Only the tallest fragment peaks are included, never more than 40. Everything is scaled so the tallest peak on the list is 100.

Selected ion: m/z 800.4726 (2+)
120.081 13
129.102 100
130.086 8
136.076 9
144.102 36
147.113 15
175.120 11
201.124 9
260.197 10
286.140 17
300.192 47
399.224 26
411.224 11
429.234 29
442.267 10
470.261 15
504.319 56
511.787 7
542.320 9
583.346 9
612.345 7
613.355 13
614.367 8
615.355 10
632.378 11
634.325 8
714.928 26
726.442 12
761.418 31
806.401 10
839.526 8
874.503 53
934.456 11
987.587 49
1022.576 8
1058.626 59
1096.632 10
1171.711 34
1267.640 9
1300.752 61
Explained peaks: [(147.113, "y1 +K"), (260.197, "y2 +I"), (504.319, "y4 +PF"), (632.378, "y5 +Q"), (761.418, "y6 +E"), (874.503, "y7 +L"), (987.587, "y8 +L"), (1058.626, "y9 +A"), (1171.711, "y10 +L"), (1300.752, "y11 +E"), (300.192, "b2 +LK[Carboxymethyl]"), (429.234, "b3 +E"), (542.320, "b4 +L"), (613.355, "b5 +A"), (726.442, "b6 +L"), (839.526, "b7 +L"), (1096.632, "b9 +EQ"), (129.102, "y1-H2O"), (130.086, "y1-NH3"), (615.355, "y5-NH3"), (411.224, "b3-H2O"), (120.081, "imm. F"), (614.367, "b5 M+1")]
Best candidate: LK[Carboxymethyl]ELALLEQPFIK
Posterior probability: 0.55
Lower-ranked matches: n/a

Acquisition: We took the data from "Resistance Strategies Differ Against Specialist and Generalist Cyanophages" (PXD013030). Sample conditions: organism: Synechococcus; treatment: cyanophage infection. The digestion used trypsin. How were the spectra acquired? On Q Exactive, using HCD.